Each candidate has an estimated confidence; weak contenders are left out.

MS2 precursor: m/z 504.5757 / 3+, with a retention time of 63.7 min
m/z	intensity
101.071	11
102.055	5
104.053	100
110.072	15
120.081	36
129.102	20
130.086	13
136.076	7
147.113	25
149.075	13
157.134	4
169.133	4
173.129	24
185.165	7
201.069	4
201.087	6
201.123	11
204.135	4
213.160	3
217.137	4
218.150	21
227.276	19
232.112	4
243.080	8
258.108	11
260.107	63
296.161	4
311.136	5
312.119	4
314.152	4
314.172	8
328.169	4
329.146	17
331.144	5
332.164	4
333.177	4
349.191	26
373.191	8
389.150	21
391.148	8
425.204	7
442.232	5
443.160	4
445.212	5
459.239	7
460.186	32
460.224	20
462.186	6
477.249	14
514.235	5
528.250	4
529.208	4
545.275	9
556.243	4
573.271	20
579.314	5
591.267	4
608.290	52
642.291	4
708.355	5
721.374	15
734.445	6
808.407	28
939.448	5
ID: MQEALMSLMQMAK (99%)
Modifications: none
Molecular formula: C62H110N16O19S4
Intensity explained: 76%
Cleavages seen: 11 of 12
Measured neutral mass: 1510.705 Da
Order taken from the database: M1-Q2
Identified fragments: y1 147.11 | y2 218.15 | y3 349.19 | y4 477.25 | y5 608.29 | y6 721.37 | y7 808.41 | y8 939.45 | b2 260.11 | b3 389.15 | b4 460.19 | b5 573.27 | y1-H2O 129.10 | y1-NH3 130.09 | y2-NH3 201.12 | y3-NH3 332.16 | y4-H2O 459.24 | y4-NH3 460.22 | y5-NH3 591.27 | b2-NH3 243.08 | b4-NH3 443.16 | b5-NH3 556.24 | a2 232.11 | a5 545.28 | int EA 201.09 | int QE 258.11 | int EAL-H2O 296.16 | int QEA-H2O 311.14 | int EAL 314.17 | int QEA 329.15 | int QMA 331.14 | int LMQ 373.19 | int MQM 391.15 | int QEAL 442.23 | int EALM 445.21 | int MQMA 462.19 | Imm-Q 101.07 | Imm-E 102.06 | Imm-M 104.05

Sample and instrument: Proteolysis: trypsin. Acquired with HCD fragmentation.